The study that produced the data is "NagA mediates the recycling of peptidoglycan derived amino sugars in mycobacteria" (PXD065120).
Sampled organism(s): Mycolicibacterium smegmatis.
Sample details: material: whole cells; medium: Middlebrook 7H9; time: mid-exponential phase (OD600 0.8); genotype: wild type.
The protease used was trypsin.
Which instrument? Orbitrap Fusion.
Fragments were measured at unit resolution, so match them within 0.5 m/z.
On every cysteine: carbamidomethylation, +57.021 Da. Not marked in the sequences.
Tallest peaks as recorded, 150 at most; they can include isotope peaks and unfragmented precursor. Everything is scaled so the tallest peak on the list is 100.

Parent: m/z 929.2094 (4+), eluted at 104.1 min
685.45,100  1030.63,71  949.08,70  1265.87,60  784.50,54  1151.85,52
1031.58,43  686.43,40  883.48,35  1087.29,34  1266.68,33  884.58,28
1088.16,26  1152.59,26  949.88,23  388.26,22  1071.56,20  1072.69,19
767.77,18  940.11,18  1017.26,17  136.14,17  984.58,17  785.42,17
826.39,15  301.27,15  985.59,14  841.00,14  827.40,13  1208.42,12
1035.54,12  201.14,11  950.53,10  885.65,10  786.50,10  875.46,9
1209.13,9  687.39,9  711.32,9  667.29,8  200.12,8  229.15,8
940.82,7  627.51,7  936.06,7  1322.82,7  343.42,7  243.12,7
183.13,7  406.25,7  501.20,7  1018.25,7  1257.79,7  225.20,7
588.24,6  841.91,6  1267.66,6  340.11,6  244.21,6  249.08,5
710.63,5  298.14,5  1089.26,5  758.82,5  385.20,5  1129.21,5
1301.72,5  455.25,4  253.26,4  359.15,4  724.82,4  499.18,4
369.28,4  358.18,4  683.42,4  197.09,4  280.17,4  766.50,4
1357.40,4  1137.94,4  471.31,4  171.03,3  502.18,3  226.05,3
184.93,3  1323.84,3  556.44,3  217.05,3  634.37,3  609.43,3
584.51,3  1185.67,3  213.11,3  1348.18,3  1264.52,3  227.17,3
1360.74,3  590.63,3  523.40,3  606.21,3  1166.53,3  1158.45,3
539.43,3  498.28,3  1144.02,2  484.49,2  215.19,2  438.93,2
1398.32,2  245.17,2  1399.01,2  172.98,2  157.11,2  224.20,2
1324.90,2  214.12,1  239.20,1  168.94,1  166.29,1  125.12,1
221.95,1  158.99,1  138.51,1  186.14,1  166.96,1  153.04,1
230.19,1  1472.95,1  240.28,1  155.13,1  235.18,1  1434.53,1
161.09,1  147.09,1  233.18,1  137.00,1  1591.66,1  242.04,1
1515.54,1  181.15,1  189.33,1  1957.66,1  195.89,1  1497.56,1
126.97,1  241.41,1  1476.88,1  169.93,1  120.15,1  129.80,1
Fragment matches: 301.27 y3 +GPK, 388.26 y4 +S, 685.45 y7 +PSI, 343.42 y7++, 784.50 y8 +V, 883.48 y9 +V, 984.58 y10 +T, 1071.56 y11 +S, 200.12 b2 +AQ, 711.32 b6, 826.39 b7 +D, 841.00 b14++, 949.08 b16++ +SE, 1030.63 b17++ +Y, 1087.29 b18++ +L, 1151.85 b19++ +E, 1265.87 b21++ +LD, 766.50 y8-H2O, 183.13 b2-NH3, 940.11 b16-H2O++, 229.15 a3, 1208.42 b20++ or b10, 120.15 Imm-F, 136.14 Imm-Y, 686.43 y7 iso1, 785.42 y8 iso1
Potential peptides:
- AQGMWHDPEREPVFSEYLELDLSTVVPSISGPK [99%]
Modifications: none; Formula: C167H253N41O53S; Precursor mass error: +0.0 ppm; Intensity explained: 52%; Cleavages seen: 16 of 32; Precursor neutral mass: 3712.808 Da; Residues the ladder does not order: A1-Q2, G3-H6, P8-F14, S15-E16, L20-D21, P27-I29, G31-K33